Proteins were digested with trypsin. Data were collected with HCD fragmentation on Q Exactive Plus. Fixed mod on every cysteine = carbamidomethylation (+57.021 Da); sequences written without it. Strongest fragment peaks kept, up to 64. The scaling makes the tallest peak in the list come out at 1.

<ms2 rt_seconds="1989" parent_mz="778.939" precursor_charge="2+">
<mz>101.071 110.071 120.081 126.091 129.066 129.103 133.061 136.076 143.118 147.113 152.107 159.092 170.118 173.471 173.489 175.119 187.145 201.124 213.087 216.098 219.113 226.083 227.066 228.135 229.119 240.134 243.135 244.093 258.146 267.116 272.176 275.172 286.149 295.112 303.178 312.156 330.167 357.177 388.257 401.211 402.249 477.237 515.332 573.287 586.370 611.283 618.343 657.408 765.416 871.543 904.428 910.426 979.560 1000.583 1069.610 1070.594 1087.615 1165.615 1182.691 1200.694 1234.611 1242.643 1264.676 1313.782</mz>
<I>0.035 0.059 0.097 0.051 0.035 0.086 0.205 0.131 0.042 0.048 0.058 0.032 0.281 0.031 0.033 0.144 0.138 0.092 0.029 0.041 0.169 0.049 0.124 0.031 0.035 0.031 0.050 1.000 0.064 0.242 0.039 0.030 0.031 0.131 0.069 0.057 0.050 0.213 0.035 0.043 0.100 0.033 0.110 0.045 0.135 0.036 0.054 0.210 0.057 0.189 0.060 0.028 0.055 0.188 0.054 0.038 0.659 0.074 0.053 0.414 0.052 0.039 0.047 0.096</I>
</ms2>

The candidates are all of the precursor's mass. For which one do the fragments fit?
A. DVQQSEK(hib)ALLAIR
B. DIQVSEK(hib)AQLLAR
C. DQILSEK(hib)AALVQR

C. Count the b and y ions that match: 1 for A, 4 for B and 13 for C.

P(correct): 90%
Matched peaks: 101.071 = imm Q, 175.119 = y1, 201.124 = internal-LS, 216.098 = a2, 226.083 = b2-H2O, 227.066 = b2-NH3, 228.135 = internal-VQ, 244.093 = b2, 286.149 = y2-NH3, 303.178 = y2, 312.156 = internal-LSE-H2O, 330.167 = internal-LSE, 357.177 = b3, 402.249 = y3, 515.332 = y4, 586.370 = y5, 657.408 = y6, 871.543 = y7, 1000.583 = y8, 1069.610 = y9-H2O, 1070.594 = y9-NH3, 1087.615 = y9, 1182.691 = y10-H2O, 1200.694 = y10, 1313.782 = y11